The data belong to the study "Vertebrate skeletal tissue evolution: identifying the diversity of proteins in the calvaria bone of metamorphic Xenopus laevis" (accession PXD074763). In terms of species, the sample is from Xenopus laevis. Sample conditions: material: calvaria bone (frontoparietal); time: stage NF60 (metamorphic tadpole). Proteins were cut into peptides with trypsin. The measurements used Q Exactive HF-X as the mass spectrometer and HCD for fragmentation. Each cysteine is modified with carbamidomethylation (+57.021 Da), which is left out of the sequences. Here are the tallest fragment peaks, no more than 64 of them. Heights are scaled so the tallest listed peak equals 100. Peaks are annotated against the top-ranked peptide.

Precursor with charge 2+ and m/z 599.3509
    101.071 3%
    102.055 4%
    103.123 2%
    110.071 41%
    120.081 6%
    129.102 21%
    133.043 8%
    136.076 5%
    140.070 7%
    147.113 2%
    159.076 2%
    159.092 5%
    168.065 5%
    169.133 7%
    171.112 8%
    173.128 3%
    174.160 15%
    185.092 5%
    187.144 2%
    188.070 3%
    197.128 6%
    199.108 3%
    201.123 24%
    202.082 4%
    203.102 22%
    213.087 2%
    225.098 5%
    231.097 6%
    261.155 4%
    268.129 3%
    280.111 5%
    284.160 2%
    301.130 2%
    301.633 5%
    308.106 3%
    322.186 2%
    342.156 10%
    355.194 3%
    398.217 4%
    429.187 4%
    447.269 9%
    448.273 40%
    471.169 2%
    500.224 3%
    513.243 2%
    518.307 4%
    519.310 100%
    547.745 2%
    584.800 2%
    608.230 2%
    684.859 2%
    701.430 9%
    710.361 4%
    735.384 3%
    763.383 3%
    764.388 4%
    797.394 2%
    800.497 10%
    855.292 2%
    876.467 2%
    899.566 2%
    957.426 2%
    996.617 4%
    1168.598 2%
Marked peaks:
ion	m/z
y8	800.497
y7	701.430
y10	996.617
b2	202.082
y9	899.566
Call: SNPVVSVVALGR [high]
Mods: none
Chemical formula: C52H92N16O16
Calculated mass: 1196.6877 Da
Explained intensity: 6%
Bond coverage: 4 of 11
Observed mass: 1196.687 Da
Order not fixed by the main ion series: S1-N2, S6-R12
Looks chimeric with: DLPTSIYQLHLDHNK/3 at m/z 598.64, with y1 147.113, y2 261.155, y3 398.217, y4 513.243, y6 763.383, y7 876.467, b10 1168.598